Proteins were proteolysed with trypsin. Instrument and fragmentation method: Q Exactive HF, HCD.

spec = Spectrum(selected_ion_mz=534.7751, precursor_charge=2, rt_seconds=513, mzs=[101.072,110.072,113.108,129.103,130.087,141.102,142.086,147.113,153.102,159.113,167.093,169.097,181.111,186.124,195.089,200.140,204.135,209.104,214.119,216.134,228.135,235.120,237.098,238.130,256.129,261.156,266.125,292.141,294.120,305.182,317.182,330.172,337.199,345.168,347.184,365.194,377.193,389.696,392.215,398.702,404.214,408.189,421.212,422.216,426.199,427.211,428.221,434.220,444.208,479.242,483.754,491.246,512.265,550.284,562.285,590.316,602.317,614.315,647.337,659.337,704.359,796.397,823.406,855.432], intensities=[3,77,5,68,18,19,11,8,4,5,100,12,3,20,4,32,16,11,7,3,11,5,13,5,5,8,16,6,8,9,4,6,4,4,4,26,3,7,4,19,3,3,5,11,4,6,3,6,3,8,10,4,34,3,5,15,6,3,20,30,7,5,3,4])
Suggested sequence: NLHNE[+57.0215]ISGK (0.70)
Measured neutral mass: 1067.536 Da
Labelled peaks:
- 147.113: y1 +K
- 204.135: y2 +G
- 590.316: y5 +E[+57.0215]IS
- 704.359: y6 +N
- 421.212: y7 2+ +H
- 228.135: b2 +NL
- 365.194: b3 +H
- 479.242: b4 +N
- 389.696: b6 2+ +E[+57.0215]I
- 129.103: y1-H2O
- 130.087: y1-NH3
- 186.124: y2-H2O
- 823.406: y7-H2O
- 347.184: b3-H2O
- 200.140: a2
- 337.199: a3
- 444.208: int(E[+57.0215]ISG)
- 110.072: H immonium